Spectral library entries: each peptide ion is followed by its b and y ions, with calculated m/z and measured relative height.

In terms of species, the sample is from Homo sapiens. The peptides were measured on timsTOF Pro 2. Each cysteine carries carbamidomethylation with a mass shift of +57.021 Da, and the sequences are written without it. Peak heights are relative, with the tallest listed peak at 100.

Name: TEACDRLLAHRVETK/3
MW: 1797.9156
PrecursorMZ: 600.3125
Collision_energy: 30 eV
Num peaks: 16
231.098 100 b2
248.160 80 y2
302.135 72 b3
584.282 92 b10²⁺
611.873 41 y10²⁺
669.386 86 y11²⁺
749.401 37 y12²⁺
769.432 64 y6
776.388 97 b13²⁺
784.920 6 y13²⁺
826.912 59 b14²⁺
840.469 49 y7
846.377 64 b7
849.441 78 y14²⁺
959.461 52 b8
1030.499 46 b9

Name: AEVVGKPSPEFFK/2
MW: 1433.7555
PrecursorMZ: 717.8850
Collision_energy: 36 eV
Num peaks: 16
300.155 64 b3
399.224 61 b4
441.250 49 y3
456.245 81 b5
570.292 71 y4
584.340 100 b6
667.345 58 y5
754.377 47 y6
851.430 23 y7
979.525 36 y8
994.520 26 b10
1036.546 60 y9
1135.615 11 y10
1141.589 33 b11
1234.683 11 y11
1288.657 38 b12

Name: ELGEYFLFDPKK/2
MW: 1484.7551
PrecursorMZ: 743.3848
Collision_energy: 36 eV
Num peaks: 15
243.134 89 b2
372.261 82 y3
429.198 47 b4
487.287 80 y4
592.261 100 b5
634.356 70 y5
739.330 75 b6
747.440 84 y6
852.414 54 b7
894.508 61 y7
999.482 32 b8
1057.572 52 y8
1114.509 23 b9
1186.614 30 y9
1243.636 32 y10

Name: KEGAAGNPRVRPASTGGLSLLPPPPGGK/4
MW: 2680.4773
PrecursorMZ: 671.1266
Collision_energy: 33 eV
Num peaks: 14
325.187 43 y7²⁺
358.208 34 y4
438.271 47 y9²⁺
455.261 95 y5
552.314 45 y6
649.367 100 y7
746.903 51 b15²⁺
762.451 21 y8
775.413 32 b16²⁺
803.924 52 b17²⁺
881.459 35 b9
903.982 24 b19²⁺
960.524 53 b20²⁺
1017.066 52 b21²⁺

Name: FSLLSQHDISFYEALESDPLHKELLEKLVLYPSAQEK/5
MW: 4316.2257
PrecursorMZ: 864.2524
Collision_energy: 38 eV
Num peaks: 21
404.214 31 y3
464.730 44 b8²⁺
548.308 31 b5
638.322 41 b11²⁺
638.369 21 y11²⁺
659.336 31 y6
719.854 28 b12²⁺
784.375 42 b13²⁺
819.894 32 b14²⁺
822.399 30 y7
876.436 47 b15²⁺
928.452 25 b8
935.483 36 y8
940.957 100 b16²⁺
944.543 39 y16²⁺
984.473 38 b17²⁺
1034.552 20 y9
1041.536 9 b9
1041.986 26 b18²⁺
1128.568 40 b10
1175.654 8 y20²⁺

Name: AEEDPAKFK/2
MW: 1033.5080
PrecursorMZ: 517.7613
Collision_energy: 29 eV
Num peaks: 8
330.130 40 b3
422.276 3 y3
445.157 37 b4
493.313 33 y4
590.366 100 y5
705.393 59 y6
741.341 32 b7
834.436 36 y7